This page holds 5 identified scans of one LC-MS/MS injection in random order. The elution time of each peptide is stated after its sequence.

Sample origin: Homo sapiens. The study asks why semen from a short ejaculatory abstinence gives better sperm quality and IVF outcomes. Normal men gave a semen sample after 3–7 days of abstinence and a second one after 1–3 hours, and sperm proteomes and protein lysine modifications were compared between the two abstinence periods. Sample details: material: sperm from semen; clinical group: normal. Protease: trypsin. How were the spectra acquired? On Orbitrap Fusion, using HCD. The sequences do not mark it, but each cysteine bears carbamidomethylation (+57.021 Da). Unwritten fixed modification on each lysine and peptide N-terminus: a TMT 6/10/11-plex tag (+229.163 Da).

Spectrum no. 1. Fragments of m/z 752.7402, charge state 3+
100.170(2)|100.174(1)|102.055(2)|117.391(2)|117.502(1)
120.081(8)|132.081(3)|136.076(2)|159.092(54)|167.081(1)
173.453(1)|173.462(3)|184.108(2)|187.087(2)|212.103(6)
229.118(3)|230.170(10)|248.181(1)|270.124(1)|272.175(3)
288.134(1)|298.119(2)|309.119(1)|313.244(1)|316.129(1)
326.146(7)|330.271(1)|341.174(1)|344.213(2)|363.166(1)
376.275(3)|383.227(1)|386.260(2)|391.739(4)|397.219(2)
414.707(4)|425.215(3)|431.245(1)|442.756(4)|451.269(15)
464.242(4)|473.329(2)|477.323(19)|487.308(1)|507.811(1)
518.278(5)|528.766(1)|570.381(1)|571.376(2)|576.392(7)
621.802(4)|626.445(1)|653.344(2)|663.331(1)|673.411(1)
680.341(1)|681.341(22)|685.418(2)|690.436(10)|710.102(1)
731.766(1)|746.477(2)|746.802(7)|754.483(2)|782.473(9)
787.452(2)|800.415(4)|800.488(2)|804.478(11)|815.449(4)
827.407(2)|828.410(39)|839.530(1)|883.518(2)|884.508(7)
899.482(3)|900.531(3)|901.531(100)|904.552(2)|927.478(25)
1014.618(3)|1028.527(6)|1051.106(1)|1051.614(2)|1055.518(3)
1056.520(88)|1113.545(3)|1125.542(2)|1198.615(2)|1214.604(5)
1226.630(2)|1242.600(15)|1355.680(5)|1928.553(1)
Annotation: {"y6": 901.531, "b7": 1056.520, "immonium W": 159.092, "b5": 828.410, "b6": 927.478, "b4": 681.341, "y2": 477.323, "b8": 1242.600, "y6^2+": 451.269, "y5": 804.478, "intact tag": 230.170, "y4": 690.436, "internal PNNVK": 782.473, "immonium F": 120.081, "y6-NH3": 884.508, "internal PNN": 326.146, "y3": 576.392, "internal PN": 212.103, "a7": 1028.527, "a8": 1214.604, "b3": 518.278, "b9": 1355.680, "y6-NH3^2+": 442.756, "a5": 800.415, "y7": 1014.618, "internal VE": 229.118, "internal PNNV": 425.215, "a6": 899.482, "a4": 653.344, "internal EW-H2O": 298.119, "y6-H2O": 883.518, "y1-H2O": 102.055, "b1": 344.213, "y5-NH3": 787.452, "internal NNVK": 685.418, "internal NVK": 571.376, "immonium Y": 136.076, "internal PN-CO": 184.108, "b2": 431.245, "internal EW": 316.129, "y4-NH3": 673.411, "b4-H2O": 663.331, "y7^2+": 507.811, "internal EW-CO": 288.134}
Candidate sequences:
1. NSSYFVEWIPNNVKT (near certain)
Recorded at 32.4 min

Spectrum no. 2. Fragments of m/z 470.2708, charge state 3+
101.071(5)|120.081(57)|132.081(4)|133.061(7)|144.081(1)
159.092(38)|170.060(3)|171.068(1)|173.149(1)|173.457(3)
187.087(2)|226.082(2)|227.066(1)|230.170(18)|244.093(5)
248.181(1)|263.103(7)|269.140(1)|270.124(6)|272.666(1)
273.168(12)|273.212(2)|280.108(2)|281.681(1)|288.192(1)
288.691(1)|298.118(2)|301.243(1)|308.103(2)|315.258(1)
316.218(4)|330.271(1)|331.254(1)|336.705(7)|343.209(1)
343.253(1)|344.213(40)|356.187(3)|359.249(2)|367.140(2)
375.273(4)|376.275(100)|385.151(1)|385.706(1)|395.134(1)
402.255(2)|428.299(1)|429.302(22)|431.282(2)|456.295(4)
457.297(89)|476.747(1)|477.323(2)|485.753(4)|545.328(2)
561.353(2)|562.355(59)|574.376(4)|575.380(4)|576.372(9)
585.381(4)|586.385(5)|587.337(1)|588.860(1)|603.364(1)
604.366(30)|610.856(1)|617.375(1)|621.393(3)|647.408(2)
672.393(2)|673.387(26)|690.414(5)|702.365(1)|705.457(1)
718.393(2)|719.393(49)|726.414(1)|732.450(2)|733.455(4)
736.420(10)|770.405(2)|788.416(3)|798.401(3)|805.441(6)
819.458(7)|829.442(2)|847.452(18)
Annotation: {"y1": 376.275, "b2": 457.297, "y2": 562.355, "immonium F": 120.081, "b4": 719.393, "b1": 344.213, "immonium W": 159.092, "b3": 604.366, "y3-NH3": 673.387, "a2": 429.302, "intact tag": 230.170, "b5": 847.452, "y2-NH3^2+": 273.168, "a3": 576.372, "a5": 819.458, "internal FN(deam)": 263.103, "y4": 805.441, "y3": 690.414, "immonium Q": 101.071, "internal N(deam)Q": 244.093, "a1": 316.218, "y4-NH3": 788.416, "y1-NH3": 359.249, "y2-NH3": 545.328, "b5-H2O": 829.442, "b4-NH3": 702.365, "y2^2+": 281.681, "b3-NH3": 587.337}
Candidate sequences:
1. NLFN(deam)QWK (near certain)
Recorded at 30.1 min

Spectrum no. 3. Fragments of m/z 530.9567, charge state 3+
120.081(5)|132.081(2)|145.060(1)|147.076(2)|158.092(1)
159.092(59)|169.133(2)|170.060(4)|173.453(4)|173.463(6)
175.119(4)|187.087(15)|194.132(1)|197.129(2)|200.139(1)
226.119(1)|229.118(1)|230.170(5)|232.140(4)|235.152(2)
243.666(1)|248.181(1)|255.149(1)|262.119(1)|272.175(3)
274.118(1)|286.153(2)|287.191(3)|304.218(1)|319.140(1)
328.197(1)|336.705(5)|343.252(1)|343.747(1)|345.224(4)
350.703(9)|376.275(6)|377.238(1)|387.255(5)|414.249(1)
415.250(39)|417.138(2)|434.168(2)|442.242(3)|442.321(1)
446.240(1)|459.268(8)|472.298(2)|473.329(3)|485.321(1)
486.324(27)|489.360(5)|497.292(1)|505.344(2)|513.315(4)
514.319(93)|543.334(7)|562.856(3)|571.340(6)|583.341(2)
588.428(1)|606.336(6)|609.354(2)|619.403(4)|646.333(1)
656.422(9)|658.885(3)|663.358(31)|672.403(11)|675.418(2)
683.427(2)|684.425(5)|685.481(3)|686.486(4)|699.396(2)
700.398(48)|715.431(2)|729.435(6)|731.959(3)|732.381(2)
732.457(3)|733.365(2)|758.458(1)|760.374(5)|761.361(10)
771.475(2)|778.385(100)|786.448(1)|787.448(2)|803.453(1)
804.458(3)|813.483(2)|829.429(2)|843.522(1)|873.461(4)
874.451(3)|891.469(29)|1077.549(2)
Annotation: {"y7": 778.385, "b3": 514.319, "immonium W": 159.092, "b4": 700.398, "b2": 415.250, "y6": 663.358, "y8": 891.469, "a3": 486.324, "a4": 672.403, "y7-NH3": 761.361, "y4": 459.268, "y5": 606.336, "immonium F": 120.081, "intact tag": 230.170, "a2": 387.255, "y2": 232.140, "y3": 345.224, "y1": 175.119, "y8-NH3": 874.451, "y4-NH3": 442.242, "b1": 287.191, "b5": 813.483, "y9": 1077.549, "internal VW": 286.153, "internal N(deam)GFN": 434.168, "y3-NH3": 328.197, "y8^2+": 446.240, "y1-NH3": 158.092, "internal FN": 262.119, "b3-NH3": 497.292, "internal GFN": 319.140, "internal IN(deam)": 229.118, "y6-NH3": 646.333}
Candidate sequences:
1. GQVWIN(deam)GFNLGR (near certain)
Recorded at 30.8 min

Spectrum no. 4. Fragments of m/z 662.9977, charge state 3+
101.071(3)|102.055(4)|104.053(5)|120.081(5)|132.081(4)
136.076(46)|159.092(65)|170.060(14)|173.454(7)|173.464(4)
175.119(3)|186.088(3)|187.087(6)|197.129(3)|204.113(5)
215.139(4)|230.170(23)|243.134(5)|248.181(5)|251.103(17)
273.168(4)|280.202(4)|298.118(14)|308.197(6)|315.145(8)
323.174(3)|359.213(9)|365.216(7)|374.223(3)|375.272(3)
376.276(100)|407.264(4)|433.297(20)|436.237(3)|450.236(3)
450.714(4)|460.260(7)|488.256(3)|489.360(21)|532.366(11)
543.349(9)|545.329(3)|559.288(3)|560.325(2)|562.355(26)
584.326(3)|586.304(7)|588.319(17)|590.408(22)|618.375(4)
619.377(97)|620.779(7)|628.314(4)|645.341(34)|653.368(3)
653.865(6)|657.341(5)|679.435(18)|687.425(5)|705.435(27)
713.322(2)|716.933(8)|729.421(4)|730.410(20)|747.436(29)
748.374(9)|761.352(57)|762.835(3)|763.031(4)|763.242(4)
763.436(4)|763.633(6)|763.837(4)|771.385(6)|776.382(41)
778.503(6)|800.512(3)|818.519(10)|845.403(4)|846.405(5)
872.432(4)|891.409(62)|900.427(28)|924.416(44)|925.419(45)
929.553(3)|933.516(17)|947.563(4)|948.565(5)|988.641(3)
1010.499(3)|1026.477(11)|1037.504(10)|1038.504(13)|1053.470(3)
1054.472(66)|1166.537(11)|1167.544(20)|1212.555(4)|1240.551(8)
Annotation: {"y1": 376.276, "y3": 619.377, "b7": 1054.472, "immonium W": 159.092, "b6": 891.409, "immonium Y": 136.076, "b5": 776.382, "b4": 645.341, "y4": 747.436, "y2": 562.355, "intact tag": 230.170, "y4-NH3": 730.410, "b3": 588.319, "y5": 933.516, "a7": 1026.477, "b1": 359.213, "internal WQ": 315.145, "b8": 1240.551, "b2": 460.260, "immonium M": 104.053, "b4-NH3": 628.314, "immonium E": 102.055, "a8": 1212.555, "y4-H2O": 729.421, "y2-NH3^2+": 273.168, "y2-NH3": 545.329, "y4^2+": 374.223, "immonium Q": 101.071, "internal QG": 186.088, "a3": 560.325}
Candidate sequences:
1. ETQGMN(deam)YWQGWK (near certain)
Recorded at 29.0 min

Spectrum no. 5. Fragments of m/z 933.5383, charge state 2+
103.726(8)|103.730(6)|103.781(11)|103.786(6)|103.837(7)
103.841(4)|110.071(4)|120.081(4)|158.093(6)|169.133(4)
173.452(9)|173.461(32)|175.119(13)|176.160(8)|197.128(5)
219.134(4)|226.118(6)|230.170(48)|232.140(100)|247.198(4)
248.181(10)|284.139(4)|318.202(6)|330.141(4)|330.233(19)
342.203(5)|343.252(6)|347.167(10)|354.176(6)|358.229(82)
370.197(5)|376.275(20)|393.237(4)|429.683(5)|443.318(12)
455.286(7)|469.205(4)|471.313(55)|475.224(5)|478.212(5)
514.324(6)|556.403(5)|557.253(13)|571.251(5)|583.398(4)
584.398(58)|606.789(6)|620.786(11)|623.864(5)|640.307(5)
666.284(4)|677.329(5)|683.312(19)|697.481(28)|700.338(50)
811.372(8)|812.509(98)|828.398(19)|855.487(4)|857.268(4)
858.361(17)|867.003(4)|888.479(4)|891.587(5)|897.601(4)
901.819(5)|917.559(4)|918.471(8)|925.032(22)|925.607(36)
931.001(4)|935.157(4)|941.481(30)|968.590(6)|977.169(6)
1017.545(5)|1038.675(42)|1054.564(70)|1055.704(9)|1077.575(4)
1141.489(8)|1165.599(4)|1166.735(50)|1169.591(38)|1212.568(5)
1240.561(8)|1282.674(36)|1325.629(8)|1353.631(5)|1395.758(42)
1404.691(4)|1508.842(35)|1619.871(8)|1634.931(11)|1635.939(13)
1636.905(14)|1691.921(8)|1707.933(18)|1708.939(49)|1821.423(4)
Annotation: {"y2": 232.140, "b5": 812.509, "b1": 358.229, "y9": 1054.564, "b3": 584.398, "b2": 471.313, "y6": 700.338, "b8": 1166.735, "intact tag": 230.170, "y12": 1395.758, "b7": 1038.675, "y10": 1169.591, "y11": 1282.674, "y13": 1508.842, "y8": 941.481, "b4": 697.481, "a1": 330.233, "y7": 828.398, "y6-NH3": 683.312, "b12 isotope": 1635.939, "y1": 175.119, "a2": 443.318, "b12": 1634.931, "y3": 347.167, "y7-NH3": 811.372, "internal LLLD": 455.286, "y1-NH3": 158.093, "internal QPQ": 354.176, "internal QP": 226.118, "a3": 556.403, "y4": 475.224, "internal LLD": 342.203, "y3-NH3": 330.141, "internal PQQN(deam)": 469.205}
Candidate sequences:
1. QLLLDILQPQQN(deam)GR (near certain)
Recorded at 34.3 min